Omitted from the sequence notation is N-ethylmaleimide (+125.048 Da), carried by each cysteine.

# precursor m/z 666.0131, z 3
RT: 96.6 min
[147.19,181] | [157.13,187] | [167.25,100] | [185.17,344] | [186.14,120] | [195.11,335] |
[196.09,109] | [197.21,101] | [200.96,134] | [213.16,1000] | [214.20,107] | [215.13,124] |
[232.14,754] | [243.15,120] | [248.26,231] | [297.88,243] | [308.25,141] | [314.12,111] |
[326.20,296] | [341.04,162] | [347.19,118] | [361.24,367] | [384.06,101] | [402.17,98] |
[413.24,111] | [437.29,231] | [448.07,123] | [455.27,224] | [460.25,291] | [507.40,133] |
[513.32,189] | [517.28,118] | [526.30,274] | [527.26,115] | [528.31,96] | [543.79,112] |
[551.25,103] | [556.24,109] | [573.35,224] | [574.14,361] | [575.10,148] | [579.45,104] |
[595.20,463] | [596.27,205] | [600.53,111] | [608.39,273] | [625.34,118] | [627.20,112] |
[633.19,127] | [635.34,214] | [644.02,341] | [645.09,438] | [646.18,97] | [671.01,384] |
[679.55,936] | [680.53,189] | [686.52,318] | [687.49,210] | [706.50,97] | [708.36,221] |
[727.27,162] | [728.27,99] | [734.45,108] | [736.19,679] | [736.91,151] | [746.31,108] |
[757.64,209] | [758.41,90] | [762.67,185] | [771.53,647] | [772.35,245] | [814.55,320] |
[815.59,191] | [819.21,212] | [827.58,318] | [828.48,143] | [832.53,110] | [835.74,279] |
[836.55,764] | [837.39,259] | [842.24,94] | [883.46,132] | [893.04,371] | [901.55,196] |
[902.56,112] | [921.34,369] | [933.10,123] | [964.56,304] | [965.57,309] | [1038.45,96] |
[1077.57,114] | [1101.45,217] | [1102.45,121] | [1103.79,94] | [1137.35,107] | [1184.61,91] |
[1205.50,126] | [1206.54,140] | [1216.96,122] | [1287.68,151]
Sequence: (+42.01)-LGLEALAANHQQLFTDGR
Probability: 75%
Could also be: anything else (confidence 25%)
Precursor neutral mass: 1995.017 Da
Annotation: 157.13 = y1-18, 185.17 = a2, 195.11 = b2-18, 213.16 = b2, 215.13 = y2-17, 232.14 = y2, 308.25 = b3-18, 326.20 = b3, 347.19 = y3, 437.29 = b4-18, 455.27 = b4, 526.30 = b5, 527.26 = b5 iso1, 551.25 = y9^2, 595.20 = y5, 596.27 = y5 iso1, 608.39 = y10^2, 644.02 = y11^2, 645.09 = b12^2, 679.55 = y12^2, 708.36 = y6, 736.19 = y13^2, 771.53 = y14^2, 921.34 = y17^2, 964.56 = y8

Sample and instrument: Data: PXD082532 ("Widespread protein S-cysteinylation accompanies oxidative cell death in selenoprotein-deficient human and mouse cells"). The study's record names Homo sapiens and Mus musculus. The study asks whether disrupting selenocysteine metabolism upstream of GPX4 drives oxidative cell death, measuring protein S-cysteinylation. PSTK-knockout human HT-1080 cells and Txnrd1-knockout mouse Pfa1 cells were treated with or without buthionine sulfoximine to deplete glutathione, in the presence of liproxstatin-1, and cysteinylated, NEM-capped and unmodified cysteines were quantified in the same run. Sample details: extract: in-gel tryptic digest. The digesting enzyme was trypsin. These are HCD spectra acquired on Orbitrap Fusion Lumos. Fragments were measured at unit resolution, so match them within 0.5 m/z.